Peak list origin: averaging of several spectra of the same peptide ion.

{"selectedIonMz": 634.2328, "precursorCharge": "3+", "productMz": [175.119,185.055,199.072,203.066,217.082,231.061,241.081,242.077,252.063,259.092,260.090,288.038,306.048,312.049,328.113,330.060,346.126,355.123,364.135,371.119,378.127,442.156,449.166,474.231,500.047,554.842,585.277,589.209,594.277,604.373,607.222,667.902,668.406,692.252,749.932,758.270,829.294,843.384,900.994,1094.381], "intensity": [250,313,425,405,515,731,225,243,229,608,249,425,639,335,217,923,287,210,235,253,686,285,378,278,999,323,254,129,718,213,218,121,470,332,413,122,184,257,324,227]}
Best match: DDFANETADDAEAGDSEE (confidence 90%)
Modifications: none
Calculated monoisotopic mass: 1899.6766 Da
Matched intensity: 32%
Taxon: Escherichia coli
Peak identities: a2 203.066, b2 231.061, int GDS-H2O 242.077, y2-H2O 259.092, int GDS 260.090, y3-H2O 346.126, y3 364.135, b3 378.127, b4 449.166, y6-H2O 589.209, y6 607.222, b6 692.252, b10 1094.381

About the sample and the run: The sample derives from Escherichia coli. How were the ions fragmented? By HCD.